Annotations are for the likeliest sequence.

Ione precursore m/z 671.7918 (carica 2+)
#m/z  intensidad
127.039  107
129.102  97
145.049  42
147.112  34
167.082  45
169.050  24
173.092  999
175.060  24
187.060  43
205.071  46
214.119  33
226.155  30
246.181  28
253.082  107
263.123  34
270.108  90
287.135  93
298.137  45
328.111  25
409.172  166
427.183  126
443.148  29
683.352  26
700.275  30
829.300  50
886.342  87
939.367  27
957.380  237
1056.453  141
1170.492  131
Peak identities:
  173.092 y2 +PG
  287.135 y3 +N
  226.155 b2 +KP
  700.275 b6
  886.342 b8 +EG
  957.380 b9 +A
  1056.453 b10 +V
  1170.492 b11 +N
  270.108 y3-NH3
  939.367 b9-H2O
  214.119 internal VN
  328.111 internal PDD
Assignment: KPDDDEEGAVNPG, 99%
Modified residues: none | Intensity explained: 64% | Cleavages seen: 6 of 12 | From protein: Transformer-SR ribonucleoprotein, putative (AFUA_7G05260, Q4WGJ6) | Residues: 54-66 | Precursor neutral mass: 1341.569 Da

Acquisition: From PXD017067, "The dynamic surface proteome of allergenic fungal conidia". Digested with trypsin. Instrument: Q Exactive.